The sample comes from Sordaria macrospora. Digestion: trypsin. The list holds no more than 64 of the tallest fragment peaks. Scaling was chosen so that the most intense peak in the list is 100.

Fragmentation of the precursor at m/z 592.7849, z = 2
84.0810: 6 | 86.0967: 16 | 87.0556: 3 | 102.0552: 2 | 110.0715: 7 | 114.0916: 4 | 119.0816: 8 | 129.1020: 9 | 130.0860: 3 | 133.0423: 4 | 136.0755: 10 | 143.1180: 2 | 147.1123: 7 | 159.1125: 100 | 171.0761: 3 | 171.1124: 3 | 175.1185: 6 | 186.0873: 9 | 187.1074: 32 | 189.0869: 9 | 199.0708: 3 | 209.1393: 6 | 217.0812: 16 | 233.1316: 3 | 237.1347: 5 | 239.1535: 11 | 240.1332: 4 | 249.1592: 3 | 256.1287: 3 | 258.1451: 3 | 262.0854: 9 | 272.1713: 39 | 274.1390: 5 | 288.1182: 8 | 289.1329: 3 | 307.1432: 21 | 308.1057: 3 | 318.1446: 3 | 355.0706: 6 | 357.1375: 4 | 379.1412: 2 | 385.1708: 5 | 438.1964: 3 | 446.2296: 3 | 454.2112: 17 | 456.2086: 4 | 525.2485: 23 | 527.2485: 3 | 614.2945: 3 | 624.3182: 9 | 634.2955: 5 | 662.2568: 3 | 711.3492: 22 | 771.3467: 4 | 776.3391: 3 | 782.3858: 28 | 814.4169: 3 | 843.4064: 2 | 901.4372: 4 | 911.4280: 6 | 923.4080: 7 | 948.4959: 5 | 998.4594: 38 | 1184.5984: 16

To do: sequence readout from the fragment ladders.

The precursor ion at m/z 592.7849 carries charge 2+, so its neutral mass is 1183.555 Da.

y ions in order from the C-terminus, measured from water plus a proton (19.018):
y1 147.1123: +128.0945 = K
y2 307.1432: +160.0309 = C(+57.02)
y3 454.2112: +147.0680 = F
y4 525.2485: +71.0373 = A
y5 624.3182: +99.0697 = V
y6 711.3492: +87.0310 = S
y7 782.3858: +71.0366 = A
y8 911.4280: +129.0422 = E
y9 998.4594: +87.0314 = S
What remains between the final y ion and the whole peptide (MH+)? 186.10 = a mass that would fit S + V

b series, read from the N-terminus, starting from a proton (1.007):
b2 187.1074: +186.1001 = a mass that would fit S + V
b3 274.1390: +87.0316 = S

Reading, N- to C-terminus: [186.1001 Da]SEASVAFC[Carbamidomethyl]K (unresolved stretches are given as masses).

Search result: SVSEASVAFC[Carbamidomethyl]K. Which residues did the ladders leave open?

186.1001 = SV (calculated 186.100)
Calculated mass 1183.554 Da; observed 1183.555 Da.

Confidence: 99%
Interpreted peaks: 147.1123 = y1; 307.1432 = y2; 454.2112 = y3; 525.2485 = y4; 624.3182 = y5; 711.3492 = y6; 782.3858 = y7; 911.4280 = y8; 998.4594 = y9; 187.1074 = b2; 274.1390 = b3; 129.1020 = y1-H2O; 130.0860 = y1-NH3; 289.1329 = y2-H2O; 256.1287 = b3-H2O; 385.1708 = b4-H2O; 456.2086 = b5-H2O; 159.1125 = a2; 143.1180 = internal-VA-CO; 171.1124 = internal-VA; 189.0869 = internal-SE-CO; 199.0708 = internal-SE-H2O; 217.0812 = internal-SE; 240.1332 = internal-ASV-H2O; 258.1451 = internal-ASV; 288.1182 = internal-SEA; 308.1057 = internal-FC[Carbamidomethyl]; 379.1412 = internal-AFC[Carbamidomethyl]; 84.0810 = Imm-K-NH3; 102.0552 = Imm-E; 133.0423 = Imm-C(cam)